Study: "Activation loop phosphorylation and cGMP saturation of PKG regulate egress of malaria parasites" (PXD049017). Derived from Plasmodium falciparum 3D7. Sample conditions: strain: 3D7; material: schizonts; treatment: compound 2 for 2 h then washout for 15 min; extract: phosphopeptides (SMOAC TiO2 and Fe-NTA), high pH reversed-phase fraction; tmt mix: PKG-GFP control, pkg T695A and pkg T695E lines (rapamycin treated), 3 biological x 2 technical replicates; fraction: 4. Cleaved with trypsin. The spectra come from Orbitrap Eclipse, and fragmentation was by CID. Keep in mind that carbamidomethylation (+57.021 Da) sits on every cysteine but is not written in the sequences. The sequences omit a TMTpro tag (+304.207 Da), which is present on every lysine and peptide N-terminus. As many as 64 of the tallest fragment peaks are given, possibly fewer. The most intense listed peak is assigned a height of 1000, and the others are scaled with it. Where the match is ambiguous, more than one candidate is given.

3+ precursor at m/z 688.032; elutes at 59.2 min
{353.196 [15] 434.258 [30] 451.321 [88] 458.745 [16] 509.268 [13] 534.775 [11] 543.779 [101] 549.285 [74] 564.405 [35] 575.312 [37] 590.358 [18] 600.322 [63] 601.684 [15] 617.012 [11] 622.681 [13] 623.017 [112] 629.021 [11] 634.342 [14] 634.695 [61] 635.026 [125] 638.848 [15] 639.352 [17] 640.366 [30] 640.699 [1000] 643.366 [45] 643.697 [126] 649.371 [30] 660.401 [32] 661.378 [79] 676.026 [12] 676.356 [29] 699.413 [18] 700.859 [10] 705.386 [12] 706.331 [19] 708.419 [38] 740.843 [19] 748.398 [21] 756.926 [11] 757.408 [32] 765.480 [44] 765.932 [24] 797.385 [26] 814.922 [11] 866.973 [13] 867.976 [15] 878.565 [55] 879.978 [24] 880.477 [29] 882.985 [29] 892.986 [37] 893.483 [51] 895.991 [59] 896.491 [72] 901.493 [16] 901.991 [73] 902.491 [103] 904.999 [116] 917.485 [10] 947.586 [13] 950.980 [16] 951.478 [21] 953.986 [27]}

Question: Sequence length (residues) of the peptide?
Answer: It has 12 residues.

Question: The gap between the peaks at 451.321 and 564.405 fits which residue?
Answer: Gap of 113.084 observed, consistent with residue mass 113.084 for leucine or isoleucine (L/I).

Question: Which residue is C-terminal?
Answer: Lysine (K)

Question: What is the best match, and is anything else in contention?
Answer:
#1 EDRPNTS[Phospho]LNSLK (confidence 95%)

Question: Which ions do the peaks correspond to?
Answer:
353.196 → b3++
434.258 → b1
451.321 → y1
458.745 → b5++
509.268 → b6++
543.779 → b7-H3PO4++
549.285 → b2
564.405 → y2
600.322 → b8-H3PO4++
700.859 → b10-H3PO4++
705.386 → b3
706.331 → b9++
708.419 → y10-H3PO4++
740.843 → b10-H2O++
748.398 → y10-H2O++
757.408 → y10++
765.480 → y4
765.932 → y11-H3PO4++
797.385 → b11-H2O++
814.922 → y11++
878.565 → y5
947.586 → y6-H3PO4

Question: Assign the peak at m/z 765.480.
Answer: The signal at m/z 765.480 is annotated y4: the last 4 residues (NSLK), charge 1+.

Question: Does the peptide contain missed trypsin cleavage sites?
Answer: None were missed.

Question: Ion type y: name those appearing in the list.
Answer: y1, y2, y4, y5, y10 and y11.